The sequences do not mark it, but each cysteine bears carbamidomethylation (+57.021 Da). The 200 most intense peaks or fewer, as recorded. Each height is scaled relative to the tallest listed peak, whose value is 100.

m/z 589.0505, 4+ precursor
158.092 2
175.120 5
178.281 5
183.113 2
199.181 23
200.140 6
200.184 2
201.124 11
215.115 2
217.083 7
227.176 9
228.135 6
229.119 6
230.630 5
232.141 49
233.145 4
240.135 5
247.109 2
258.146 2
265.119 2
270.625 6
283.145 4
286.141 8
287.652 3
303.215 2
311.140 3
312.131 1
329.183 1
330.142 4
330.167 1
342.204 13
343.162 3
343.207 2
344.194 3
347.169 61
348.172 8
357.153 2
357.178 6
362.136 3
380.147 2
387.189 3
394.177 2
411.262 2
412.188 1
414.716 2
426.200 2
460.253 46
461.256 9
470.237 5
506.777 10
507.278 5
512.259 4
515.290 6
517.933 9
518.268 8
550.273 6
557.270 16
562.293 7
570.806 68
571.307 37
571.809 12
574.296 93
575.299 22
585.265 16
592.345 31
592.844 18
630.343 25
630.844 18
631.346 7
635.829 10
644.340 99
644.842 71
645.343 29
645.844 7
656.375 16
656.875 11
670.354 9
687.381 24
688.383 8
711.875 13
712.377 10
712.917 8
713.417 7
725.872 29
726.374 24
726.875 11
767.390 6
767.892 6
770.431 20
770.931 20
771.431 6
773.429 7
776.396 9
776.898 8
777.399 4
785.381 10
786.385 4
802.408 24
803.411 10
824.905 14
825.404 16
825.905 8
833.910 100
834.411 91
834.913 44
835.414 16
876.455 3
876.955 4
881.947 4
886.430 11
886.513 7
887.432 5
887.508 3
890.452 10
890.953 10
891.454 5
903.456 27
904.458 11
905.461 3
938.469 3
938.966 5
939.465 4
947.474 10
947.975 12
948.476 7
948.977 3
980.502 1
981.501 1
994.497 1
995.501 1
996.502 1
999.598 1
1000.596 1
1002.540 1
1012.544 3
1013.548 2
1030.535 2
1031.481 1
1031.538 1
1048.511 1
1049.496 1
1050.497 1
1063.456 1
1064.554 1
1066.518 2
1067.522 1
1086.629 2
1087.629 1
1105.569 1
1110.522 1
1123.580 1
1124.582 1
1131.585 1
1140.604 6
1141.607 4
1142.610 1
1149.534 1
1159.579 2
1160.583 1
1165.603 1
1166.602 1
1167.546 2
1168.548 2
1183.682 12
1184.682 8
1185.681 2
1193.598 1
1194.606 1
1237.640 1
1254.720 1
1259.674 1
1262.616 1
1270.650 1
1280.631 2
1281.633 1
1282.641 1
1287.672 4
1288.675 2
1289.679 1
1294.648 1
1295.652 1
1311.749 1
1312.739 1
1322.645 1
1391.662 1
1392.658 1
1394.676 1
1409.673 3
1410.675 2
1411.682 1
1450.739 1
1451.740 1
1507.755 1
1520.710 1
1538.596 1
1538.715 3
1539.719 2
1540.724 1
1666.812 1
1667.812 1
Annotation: y(1)-NH3 158.092; y(1) 175.120; LN-CO internal 200.140; DL-CO internal 201.124; y(2)-NH3 215.115; TD internal 217.083; LN internal 228.135; DL internal 229.119; y(4) 2+ 230.630; y(2) 232.141; y(2) iso1 233.145; b(2)-H2O 240.135; YT-H2O internal 247.109; b(2) 258.146; YT internal 265.119; FY-CO internal 283.145; LGD internal 286.141; y(5) 2+ 287.652; FY internal 311.140; y(3)-NH3 330.142; TDL internal 330.167; DLN internal 343.162; y(6) 2+ 344.194; y(3) 347.169; y(3) iso1 348.172; YTD-H2O internal 362.136; YTD internal 380.147; b(3) 387.189; FYT-H2O internal 394.177; FYT internal 412.188; b(7) 2+ 414.716; y(4) 460.253; y(4) iso1 461.256; b(9) 2+ 506.777; b(9) 2+ iso1 507.278; b(13) 3+ 517.933; b(13) 3+ iso1 518.268; y(5)-NH3 557.270; b(10)-NH3 2+ 562.293; b(10) 2+ 570.806; b(10) 2+ iso1 571.307; b(10) 2+ iso2 571.809; y(5) 574.296; y(5) iso1 575.299; b(11)-NH3 2+ 635.829; b(11) 2+ 644.340; b(11) 2+ iso1 644.842; b(11) 2+ iso2 645.343; b(11) 2+ iso3 645.844; y(6)-NH3 670.354; y(6) 687.381; y(6) iso1 688.383; b(12) 2+ 725.872; b(12) 2+ iso1 726.374; b(12) 2+ iso2 726.875; b(13)-H2O 2+ 767.390; b(13)-H2O 2+ iso1 767.892; b(13) 2+ 776.396; b(13) 2+ iso1 776.898; b(13) 2+ iso2 777.399; y(7)-NH3 785.381; y(7)-NH3 iso1 786.385; y(7) 802.408; y(7) iso1 803.411; b(14)-H2O 2+ 824.905; b(14)-NH3 2+ 825.404; b(14)-NH3 2+ iso1 825.905; b(14) 2+ 833.910; b(14) 2+ iso1 834.411; b(14) 2+ iso2 834.913; b(14) 2+ iso3 835.414; b(15)-NH3 2+ 881.947; y(8)-NH3 886.430; y(8)-NH3 iso1 887.432; b(15) 2+ 890.452; b(15) 2+ iso1 890.953; b(15) 2+ iso2 891.454; y(8) 903.456; y(8) iso1 904.458; y(8) iso2 905.461; b(16)-H2O 2+ 938.469; b(16)-NH3 2+ 938.966; b(16)-NH3 2+ iso1 939.465; b(16) 2+ 947.474; b(16) 2+ iso1 947.975; b(16) 2+ iso2 948.476; b(16) 2+ iso3 948.977; b(9) 1012.544; b(9) iso1 1013.548; y(9)-NH3 1049.496; y(9)-NH3 iso1 1050.497; y(9) 1066.518; y(9) iso1 1067.522; b(10)-NH3 1123.580; b(10)-NH3 iso1 1124.582; b(10) 1140.604; b(10) iso1 1141.607; b(10) iso2 1142.610; a(11) 1259.674; b(11)-NH3 1270.650; b(11) 1287.672; b(11) iso1 1288.675; b(11) iso2 1289.679; y(12)-H2O 1394.676; b(12) 1450.739; b(12) iso1 1451.740; y(13)-H2O 1507.755; b(14) 1666.812; b(14) iso1 1667.812
Leading candidate: KEELGDRIAQFYTDLNIDGR
Certainty: almost certain, 99%
Modified residues: none | Formula: C102H161N29O35 | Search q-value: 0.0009 | Measured neutral mass: 2352.173 Da

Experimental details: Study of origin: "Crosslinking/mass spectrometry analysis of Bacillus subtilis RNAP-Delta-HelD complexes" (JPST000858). Recorded for this sample: organism: Bacillus subtilis; material: purified RNA polymerase complex; genotype: RNAP from helD and rpoE (delta) deletion strain; treatment: delta and HelD added; extract: SEC-enriched crosslinked peptides; fraction: SEC fraction 7. Proteins were proteolysed with trypsin. Instrument for these spectra: Orbitrap Fusion Lumos.